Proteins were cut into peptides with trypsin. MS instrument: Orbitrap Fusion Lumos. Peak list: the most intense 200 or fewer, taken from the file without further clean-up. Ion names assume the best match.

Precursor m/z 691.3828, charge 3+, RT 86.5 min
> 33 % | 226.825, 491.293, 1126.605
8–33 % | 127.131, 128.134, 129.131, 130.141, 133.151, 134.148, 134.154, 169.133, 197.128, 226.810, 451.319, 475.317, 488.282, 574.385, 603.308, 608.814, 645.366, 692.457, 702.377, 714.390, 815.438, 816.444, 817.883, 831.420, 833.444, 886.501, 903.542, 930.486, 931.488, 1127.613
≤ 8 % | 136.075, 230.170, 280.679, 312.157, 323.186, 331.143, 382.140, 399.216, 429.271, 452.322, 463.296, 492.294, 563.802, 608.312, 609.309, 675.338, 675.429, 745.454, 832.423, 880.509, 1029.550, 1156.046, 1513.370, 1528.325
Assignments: 488.282 y4, 603.308 y5 +D, 702.377 y6 +V, 831.420 y7 +E, 930.486 y8 +V, 1029.550 y9 +V, 1126.605 y10 +P, 563.802 y10++, 714.390 y13++ +STL, 491.293 b1 +[TMTpro]-W, 645.366 b3 +PG, 833.444 b5 +ST, 815.438 b5-H2O, 463.296 a1, 127.131 tag reporter, 128.134 tag reporter, 129.131 tag reporter, 130.141 tag reporter, 133.151 tag reporter, 134.148 tag reporter, 134.154 tag reporter, 492.294 b1 13C, 816.444 b5-H2O 13C, 832.423 y7 13C, 931.488 y8 13C, 1127.613 y10 13C
Possible peptides:
1. [TMTpro]-WPGSTLPVVEVDALER (0.99)
Modifications: a TMTpro tag on the N-terminus
Precursor mass error: -0.4 ppm
Order not shown by the fragments: P2-G3, S4-T5, A13-R16